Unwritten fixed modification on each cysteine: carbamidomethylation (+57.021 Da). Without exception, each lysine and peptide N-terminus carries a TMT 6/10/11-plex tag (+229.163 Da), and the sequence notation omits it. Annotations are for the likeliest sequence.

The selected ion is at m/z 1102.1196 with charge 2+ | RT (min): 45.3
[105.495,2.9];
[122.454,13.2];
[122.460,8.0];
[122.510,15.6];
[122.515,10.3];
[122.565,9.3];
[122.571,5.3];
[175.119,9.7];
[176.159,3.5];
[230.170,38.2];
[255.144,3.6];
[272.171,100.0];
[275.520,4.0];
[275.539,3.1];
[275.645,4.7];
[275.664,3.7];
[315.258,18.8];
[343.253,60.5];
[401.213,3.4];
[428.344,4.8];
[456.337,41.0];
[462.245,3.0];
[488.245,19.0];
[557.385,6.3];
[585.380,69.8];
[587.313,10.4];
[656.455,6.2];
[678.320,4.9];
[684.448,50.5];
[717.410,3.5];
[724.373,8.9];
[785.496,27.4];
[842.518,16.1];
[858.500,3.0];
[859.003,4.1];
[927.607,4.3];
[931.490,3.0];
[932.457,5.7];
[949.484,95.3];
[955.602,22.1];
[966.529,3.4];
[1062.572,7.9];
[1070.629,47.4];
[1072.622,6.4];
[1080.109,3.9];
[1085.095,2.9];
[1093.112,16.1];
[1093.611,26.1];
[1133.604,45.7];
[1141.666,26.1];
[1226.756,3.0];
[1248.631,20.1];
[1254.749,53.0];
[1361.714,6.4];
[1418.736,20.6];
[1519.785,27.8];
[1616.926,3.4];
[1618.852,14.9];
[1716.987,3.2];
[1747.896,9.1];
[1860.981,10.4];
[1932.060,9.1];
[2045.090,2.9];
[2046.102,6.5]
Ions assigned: y1 = 175.119, y2 = 272.171, y3 = 401.213, y4 = 488.245, y5 = 587.313, y6 = 724.373, y8 = 949.484, y9 = 1062.572, y10 = 1133.604, y11 = 1248.631, y12 = 1361.714, y13 = 1418.736, y14 = 1519.785, y15 = 1618.852, y16 = 1747.896, y17 = 1860.981, b1 = 343.253, b2 = 456.337, b3 = 585.380, b4 = 684.448, b5 = 785.496, b6 = 842.518, b7 = 955.602, b8 = 1070.629, b9 = 1141.666, b10 = 1254.749, b13 = 1616.926, b14^2 = 858.500, b16 = 1932.060, b16^2 = 966.529, y2-NH3 = 255.144, y8-NH3 = 932.457, a1 = 315.258, a2 = 428.344, a3 = 557.385, a4 = 656.455, a7 = 927.607, a10 = 1226.756, parent-H2O^2 = 1093.112, parent-NH3^2 = 1093.611, int(PQHV) = 462.245, int(PQHVSE) = 678.320, intact tag = 230.170, b14^2 isotope = 859.003
Potential peptides: {"LLEVTGIDAIPQHVSEPR": "very strong"}
Monoisotopic mass: 2202.2211 Da; Error: +1.6 ppm; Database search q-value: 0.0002; Taxon: Oceanidesulfovibrio marinus

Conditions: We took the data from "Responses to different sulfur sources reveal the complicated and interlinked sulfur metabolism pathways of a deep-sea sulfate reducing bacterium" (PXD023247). Organism(s): Oceanidesulfovibrio marinus. The sample: run type: fraction series; strain: CS1; material: cells. Digestion enzyme: trypsin. Data were collected with HCD fragmentation on Q Exactive Plus.